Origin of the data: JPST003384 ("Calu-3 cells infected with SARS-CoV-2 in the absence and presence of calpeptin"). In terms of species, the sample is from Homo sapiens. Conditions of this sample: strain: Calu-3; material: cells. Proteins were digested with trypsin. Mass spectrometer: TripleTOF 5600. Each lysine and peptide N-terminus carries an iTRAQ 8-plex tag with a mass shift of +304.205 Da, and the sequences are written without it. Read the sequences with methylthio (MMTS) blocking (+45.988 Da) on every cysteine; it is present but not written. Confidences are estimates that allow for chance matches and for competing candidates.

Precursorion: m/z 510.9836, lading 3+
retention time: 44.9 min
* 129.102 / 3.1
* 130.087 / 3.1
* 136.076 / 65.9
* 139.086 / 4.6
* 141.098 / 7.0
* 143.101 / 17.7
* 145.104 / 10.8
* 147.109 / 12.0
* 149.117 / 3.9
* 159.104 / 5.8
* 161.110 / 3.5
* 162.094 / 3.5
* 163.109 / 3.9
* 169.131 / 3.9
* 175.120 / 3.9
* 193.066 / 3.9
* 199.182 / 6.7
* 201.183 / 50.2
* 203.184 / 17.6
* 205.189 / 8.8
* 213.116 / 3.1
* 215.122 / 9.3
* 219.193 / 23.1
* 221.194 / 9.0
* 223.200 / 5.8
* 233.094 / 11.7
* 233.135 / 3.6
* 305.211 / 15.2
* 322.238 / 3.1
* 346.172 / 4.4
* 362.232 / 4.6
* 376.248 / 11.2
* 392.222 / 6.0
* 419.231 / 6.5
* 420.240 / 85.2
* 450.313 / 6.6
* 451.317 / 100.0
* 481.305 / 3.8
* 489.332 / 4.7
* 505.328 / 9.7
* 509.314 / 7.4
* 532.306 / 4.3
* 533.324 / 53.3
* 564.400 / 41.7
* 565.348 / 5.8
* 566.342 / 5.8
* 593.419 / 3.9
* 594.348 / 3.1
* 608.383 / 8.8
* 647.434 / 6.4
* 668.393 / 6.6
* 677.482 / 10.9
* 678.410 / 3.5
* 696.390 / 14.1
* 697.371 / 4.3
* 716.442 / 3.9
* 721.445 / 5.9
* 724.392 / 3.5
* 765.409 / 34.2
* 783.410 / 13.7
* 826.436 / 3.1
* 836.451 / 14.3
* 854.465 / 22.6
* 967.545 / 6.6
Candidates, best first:
* DLYSALIK: very strong
Chemical formula: C57[13C]14H119N15[15N]2O19 | Bond coverage: 7 of 7 | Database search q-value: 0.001 | Taxon: Homo sapiens | Measured neutral mass: 1529.929 Da | Order taken from the database: none
Marked peaks:
y1 451.317
y2 564.400
y3 677.482
b1 420.240
b2 533.324
b3 696.390
b4 783.410
b5 854.465
b6 967.545
b4-H2O 765.409
b5-H2O 836.451
a2 505.328
a3 668.393
immonium Y 136.076
whole tag 305.211